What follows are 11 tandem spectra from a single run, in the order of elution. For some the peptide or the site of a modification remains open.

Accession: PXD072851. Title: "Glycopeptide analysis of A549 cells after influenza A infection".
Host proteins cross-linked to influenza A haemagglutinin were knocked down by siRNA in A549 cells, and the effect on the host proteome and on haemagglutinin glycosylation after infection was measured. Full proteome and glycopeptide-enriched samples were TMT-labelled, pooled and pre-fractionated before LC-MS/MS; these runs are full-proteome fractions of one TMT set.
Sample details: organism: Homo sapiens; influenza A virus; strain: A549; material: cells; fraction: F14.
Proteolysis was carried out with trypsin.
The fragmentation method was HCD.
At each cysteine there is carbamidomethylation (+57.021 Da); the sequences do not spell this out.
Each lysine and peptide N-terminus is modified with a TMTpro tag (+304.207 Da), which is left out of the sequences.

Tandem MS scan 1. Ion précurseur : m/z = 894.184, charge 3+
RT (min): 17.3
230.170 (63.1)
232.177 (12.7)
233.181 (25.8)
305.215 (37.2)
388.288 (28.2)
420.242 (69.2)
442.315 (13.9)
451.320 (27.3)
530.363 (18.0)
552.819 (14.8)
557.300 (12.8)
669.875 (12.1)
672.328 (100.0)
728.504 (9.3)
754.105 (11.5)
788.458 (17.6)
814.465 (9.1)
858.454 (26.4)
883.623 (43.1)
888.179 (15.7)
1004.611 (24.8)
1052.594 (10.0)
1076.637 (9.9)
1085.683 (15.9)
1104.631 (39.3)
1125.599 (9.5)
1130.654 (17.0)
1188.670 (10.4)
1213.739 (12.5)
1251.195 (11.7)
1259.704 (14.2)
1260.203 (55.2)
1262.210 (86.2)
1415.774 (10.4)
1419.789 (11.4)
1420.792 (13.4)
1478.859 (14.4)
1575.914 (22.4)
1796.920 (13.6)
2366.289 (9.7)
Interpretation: DHDKPHQQSDKK via the M+1 peak [0.99]
What each peak is:
mz,ion
305.215,whole tag
420.242,b1
442.315,y2²⁺
451.320,y1
530.363,internal KP
552.819,b4²⁺
557.300,b2
669.875,b6²⁺
672.328,b3
754.105,y11³⁺
788.458,y8²⁺
883.623,y2
888.179,parent-NH3³⁺
1004.611,y9²⁺
1076.637,a4
1085.683,y4
1104.631,b4
1130.654,y11²⁺
1213.739,y5
1478.859,y7
1575.914,y8
1796.920,b10

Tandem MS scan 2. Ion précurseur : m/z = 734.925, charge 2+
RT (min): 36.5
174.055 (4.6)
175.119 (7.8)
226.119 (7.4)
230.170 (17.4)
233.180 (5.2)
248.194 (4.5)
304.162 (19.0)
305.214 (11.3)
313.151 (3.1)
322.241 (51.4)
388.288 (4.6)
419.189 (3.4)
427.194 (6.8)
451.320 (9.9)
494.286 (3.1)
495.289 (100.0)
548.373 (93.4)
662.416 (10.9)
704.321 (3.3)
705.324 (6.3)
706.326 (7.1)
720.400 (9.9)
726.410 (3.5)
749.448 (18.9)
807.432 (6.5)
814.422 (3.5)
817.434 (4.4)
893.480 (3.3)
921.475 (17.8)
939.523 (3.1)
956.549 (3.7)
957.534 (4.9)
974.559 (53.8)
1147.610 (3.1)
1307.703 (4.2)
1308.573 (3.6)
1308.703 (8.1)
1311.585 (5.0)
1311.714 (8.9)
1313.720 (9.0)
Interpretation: W(kyn)PQSNPK [0.90]
What each peak is:
mz,ion
226.119,internal PQ
305.214,whole tag
313.151,internal PQS
427.194,internal PQSN
451.320,y1
495.289,b1
548.373,y2
662.416,y3
720.400,b3
726.410,parent-NH3²⁺
749.448,y4
807.432,b4
893.480,a5
921.475,b5
956.549,y6-H2O
957.534,y6-NH3
974.559,y6

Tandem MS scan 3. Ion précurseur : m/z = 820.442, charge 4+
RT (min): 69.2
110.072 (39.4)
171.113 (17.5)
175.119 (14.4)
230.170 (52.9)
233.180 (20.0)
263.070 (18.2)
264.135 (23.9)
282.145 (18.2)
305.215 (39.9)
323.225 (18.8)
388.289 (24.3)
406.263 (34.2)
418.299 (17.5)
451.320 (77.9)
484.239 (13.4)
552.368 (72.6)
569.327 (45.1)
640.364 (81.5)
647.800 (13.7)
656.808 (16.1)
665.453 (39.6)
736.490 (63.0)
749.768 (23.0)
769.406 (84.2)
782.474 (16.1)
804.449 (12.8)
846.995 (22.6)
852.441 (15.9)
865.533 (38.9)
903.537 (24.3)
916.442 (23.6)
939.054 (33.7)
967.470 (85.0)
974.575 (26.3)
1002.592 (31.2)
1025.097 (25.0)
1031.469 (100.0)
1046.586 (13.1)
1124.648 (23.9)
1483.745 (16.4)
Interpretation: TYAEM(ox)DPTTAALEKEHEAITK via the M+1 peak [0.99]
What each peak is:
mz,ion
110.072,immonium H
263.070,internal M(ox)D
305.215,whole tag
406.263,b1
451.320,y1
552.368,y2
569.327,b2
640.364,b3
665.453,y3
736.490,y4
749.768,y15³⁺
769.406,b4
782.474,y8²⁺
846.995,y9²⁺
852.441,b5-CH4SO
865.533,y5
903.537,y10²⁺
916.442,b5
939.054,y11²⁺
967.470,b6-CH4SO
974.575,y12²⁺
1002.592,y6
1025.097,y13²⁺
1031.469,b6

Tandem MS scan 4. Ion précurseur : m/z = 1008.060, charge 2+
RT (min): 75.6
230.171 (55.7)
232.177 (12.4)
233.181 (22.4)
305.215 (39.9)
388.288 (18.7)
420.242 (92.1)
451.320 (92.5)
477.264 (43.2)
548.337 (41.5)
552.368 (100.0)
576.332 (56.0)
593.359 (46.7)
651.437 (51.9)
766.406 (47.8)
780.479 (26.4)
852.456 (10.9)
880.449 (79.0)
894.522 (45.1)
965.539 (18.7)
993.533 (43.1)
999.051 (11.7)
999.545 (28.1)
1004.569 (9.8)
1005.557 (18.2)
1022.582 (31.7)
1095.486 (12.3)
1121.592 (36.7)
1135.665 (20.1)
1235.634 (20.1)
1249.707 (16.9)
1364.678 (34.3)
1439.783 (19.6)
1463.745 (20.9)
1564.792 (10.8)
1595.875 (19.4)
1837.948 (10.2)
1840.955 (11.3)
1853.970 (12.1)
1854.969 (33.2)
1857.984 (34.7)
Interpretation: DGVW(kyn)NLQNEVTK [0.90]
What each peak is:
mz,ion
305.215,whole tag
420.242,b1
451.320,y1
477.264,b2
548.337,a3
552.368,y2
576.332,b3
651.437,y3
766.406,b4
780.479,y4
852.456,a5
880.449,b5
894.522,y5
965.539,a6
993.533,b6
999.051,parent-H2O²⁺
999.545,parent-NH3²⁺
1004.569,y6-H2O
1005.557,y6-NH3
1022.582,y6
1121.592,b7
1135.665,y7
1235.634,b8
1249.707,y8
1364.678,b9
1439.783,y9
1463.745,b10
1564.792,b11
1595.875,y11

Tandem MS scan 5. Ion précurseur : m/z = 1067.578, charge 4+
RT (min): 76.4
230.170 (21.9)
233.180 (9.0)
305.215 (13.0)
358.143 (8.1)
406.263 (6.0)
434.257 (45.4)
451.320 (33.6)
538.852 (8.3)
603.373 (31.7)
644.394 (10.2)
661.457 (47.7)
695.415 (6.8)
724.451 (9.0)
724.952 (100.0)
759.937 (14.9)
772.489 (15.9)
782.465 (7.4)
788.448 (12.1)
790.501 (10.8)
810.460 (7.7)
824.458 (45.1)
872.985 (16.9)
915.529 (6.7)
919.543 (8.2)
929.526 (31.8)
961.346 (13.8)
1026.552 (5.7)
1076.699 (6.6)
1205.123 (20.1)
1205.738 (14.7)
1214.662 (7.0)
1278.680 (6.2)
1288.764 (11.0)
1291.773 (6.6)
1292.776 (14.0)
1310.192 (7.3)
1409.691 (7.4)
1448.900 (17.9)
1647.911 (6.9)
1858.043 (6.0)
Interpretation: EPIKEPSEEPLPMETEEEDPKEEPIK via the M+1 peak [0.99]
What each peak is:
mz,ion
305.215,whole tag
358.143,internal PME
406.263,a1
434.257,b1
451.320,y1
538.852,b4²⁺
603.373,b5²⁺
644.394,b3
661.457,y3
695.415,b7²⁺
724.952,y7²⁺
759.937,b8²⁺
772.489,y4-H2O
782.465,y8²⁺
788.448,internal PKEE
790.501,y4
824.458,b9²⁺
872.985,b10²⁺
919.543,y5
929.526,b11²⁺
1026.552,y12²⁺
1076.699,b4
1205.123,y15²⁺
1205.738,b5
1310.192,y17²⁺
1409.691,b19²⁺
1448.900,y7
1647.911,b9
1858.043,b11

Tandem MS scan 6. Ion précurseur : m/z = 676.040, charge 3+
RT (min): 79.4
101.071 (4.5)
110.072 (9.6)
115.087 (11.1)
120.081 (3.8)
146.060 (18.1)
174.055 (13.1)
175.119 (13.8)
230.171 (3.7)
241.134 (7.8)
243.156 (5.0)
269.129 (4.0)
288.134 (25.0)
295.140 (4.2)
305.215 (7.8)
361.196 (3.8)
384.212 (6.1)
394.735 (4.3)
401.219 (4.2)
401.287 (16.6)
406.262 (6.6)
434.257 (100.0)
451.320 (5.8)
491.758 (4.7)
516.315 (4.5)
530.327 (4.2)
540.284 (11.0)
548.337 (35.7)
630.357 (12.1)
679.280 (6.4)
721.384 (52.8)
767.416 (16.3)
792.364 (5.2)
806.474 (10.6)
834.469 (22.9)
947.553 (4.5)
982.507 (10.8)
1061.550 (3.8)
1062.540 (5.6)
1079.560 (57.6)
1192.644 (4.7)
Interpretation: EPW(kyn)LLPSQHNDIIR [0.90]
What each peak is:
mz,ion
101.071,immonium Q
110.072,immonium H
175.119,y1
288.134,internal PW(kyn)
305.215,whole tag
384.212,y6²⁺
401.219,internal PW(kyn)L
401.287,y3
406.262,a1
434.257,b1
491.758,y8²⁺
516.315,y4
540.284,y9²⁺
630.357,y5
679.280,internal PSQHND
721.384,b3
767.416,y6
806.474,a4
834.469,b4
947.553,b5
982.507,y8
1061.550,y9-H2O
1062.540,y9-NH3
1079.560,y9
1192.644,y10

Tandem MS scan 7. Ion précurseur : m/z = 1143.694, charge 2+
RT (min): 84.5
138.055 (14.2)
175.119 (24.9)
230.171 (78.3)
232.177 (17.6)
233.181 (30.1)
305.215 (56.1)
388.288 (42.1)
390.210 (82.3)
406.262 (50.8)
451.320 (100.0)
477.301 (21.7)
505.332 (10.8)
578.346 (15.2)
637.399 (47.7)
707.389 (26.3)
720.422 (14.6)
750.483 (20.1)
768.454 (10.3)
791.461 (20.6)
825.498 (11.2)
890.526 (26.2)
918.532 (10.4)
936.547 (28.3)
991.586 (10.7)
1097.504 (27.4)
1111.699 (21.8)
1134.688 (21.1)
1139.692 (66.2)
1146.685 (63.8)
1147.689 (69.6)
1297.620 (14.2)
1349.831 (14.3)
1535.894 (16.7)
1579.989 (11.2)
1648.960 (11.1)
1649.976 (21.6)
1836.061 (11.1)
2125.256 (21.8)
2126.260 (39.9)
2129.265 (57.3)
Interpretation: TATEKPLGELWK via the M+1 peak [0.99]
What each peak is:
mz,ion
305.215,whole tag
406.262,b1
451.320,y1
477.301,b2
578.346,b3
637.399,y2
707.389,b4
750.483,y3
768.454,b9²⁺
918.532,y5-H2O
936.547,y5
1111.699,a5
1139.692,b5
1146.685,y7
1147.689,y7 iso1
1349.831,b7
1535.894,b9

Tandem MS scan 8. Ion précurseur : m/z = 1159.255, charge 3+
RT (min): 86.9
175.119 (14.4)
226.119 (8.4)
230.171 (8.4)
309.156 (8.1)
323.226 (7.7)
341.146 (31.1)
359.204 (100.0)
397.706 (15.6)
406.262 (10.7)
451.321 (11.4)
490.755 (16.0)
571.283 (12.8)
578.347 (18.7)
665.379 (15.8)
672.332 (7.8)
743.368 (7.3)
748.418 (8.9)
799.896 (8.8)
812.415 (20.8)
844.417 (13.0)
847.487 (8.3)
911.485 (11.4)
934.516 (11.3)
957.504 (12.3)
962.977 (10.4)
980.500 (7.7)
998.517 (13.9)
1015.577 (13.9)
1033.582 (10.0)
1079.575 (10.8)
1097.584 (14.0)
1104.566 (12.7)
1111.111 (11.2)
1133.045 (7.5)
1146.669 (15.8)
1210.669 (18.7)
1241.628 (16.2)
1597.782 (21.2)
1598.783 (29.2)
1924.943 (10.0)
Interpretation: TTASM(ox)VSVLPQDPTQ(deam)PCVHFLTATPDPSR via the M+1 peak [0.55]; alternatively TTASM(ox)VSVLPQDPTQPCVHFLTATPDPSR via the M+2 peak [0.30]
Either deamidation, or the instrument picked a heavier isotope.
What each peak is for the leading candidate:
mz,ion
175.119,y1
226.119,internal PQ
341.146,internal PQD
359.204,y3
406.262,b1
571.283,y5
578.347,b3
665.379,b4
672.332,y6
743.368,y7
748.418,b5-CH4SO
812.415,b5
844.417,y8
847.487,b6-CH4SO
911.485,b6
934.516,b7-CH4SO
957.504,y9
980.500,b7-H2O
998.517,b7
1033.582,b8-CH4SO
1079.575,b8-H2O
1097.584,b8
1104.566,y10
1133.045,y20²⁺
1146.669,b9-CH4SO
1210.669,b9
1241.628,y11
1597.782,y14
1598.783,b27-NH3²⁺

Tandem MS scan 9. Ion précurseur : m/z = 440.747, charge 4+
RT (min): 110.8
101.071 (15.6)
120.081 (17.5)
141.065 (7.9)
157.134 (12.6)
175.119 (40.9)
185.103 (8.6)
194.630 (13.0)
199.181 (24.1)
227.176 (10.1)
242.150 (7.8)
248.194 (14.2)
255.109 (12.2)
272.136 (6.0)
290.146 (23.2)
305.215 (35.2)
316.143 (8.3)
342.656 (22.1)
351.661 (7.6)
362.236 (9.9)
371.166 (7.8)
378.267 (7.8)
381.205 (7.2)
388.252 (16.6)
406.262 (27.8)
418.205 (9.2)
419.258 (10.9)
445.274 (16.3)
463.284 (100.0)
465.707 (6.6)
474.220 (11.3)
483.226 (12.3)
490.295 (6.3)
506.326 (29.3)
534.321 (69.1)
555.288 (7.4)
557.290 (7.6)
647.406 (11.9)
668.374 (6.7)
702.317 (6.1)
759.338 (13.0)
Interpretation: no confident match

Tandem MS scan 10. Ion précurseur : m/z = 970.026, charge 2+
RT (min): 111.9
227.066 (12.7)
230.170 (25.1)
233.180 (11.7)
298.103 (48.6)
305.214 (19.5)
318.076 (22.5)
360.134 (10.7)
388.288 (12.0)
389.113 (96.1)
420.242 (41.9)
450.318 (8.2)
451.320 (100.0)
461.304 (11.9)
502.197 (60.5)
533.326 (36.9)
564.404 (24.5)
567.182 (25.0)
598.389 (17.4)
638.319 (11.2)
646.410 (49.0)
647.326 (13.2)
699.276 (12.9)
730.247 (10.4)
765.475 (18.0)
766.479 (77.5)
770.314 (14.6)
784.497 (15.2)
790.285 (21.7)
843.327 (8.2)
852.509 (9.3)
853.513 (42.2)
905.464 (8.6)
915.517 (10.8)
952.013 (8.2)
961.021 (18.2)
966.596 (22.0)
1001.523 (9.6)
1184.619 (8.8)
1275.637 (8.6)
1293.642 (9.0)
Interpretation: DILPCLDGYLK plus an aluminium ion in place of three protons (+23.958 Da), site not determined [0.90]
What each peak is:
mz,ion
305.214,whole tag
420.242,b1
451.320,y1
533.326,b2
564.404,y2
567.182,internal PCLD(al)G
638.319,y8-H2O²⁺
646.410,b3
647.326,y8²⁺
730.247,internal PCLD(al)GY
766.479,y4-H2O
784.497,y4
905.464,y5-H2O
961.021,parent-H2O²⁺
1275.637,y8-H2O
1293.642,y8

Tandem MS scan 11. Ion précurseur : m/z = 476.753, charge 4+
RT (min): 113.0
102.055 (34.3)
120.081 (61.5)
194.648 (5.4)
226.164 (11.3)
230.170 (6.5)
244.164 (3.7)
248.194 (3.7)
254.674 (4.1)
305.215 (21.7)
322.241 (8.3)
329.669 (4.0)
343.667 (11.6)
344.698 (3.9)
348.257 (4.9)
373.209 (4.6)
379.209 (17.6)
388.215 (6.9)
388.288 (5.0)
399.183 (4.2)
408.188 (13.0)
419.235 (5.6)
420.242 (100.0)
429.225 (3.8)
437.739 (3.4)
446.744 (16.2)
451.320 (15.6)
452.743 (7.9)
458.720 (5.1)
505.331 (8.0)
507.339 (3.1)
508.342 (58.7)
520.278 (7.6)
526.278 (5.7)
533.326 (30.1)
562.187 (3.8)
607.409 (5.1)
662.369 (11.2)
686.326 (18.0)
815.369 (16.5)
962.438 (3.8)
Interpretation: DLEEFFSTVGK plus an aluminium ion in place of three protons (+23.958 Da), site not determined [0.90]
What each peak is:
mz,ion
102.055,immonium E
120.081,immonium F
226.164,y1²⁺
254.674,y2²⁺
305.215,whole tag
420.242,b1
451.320,y1
505.331,a2
508.342,y2
533.326,b2
607.409,y3
686.326,b3
815.369,b4
962.438,b5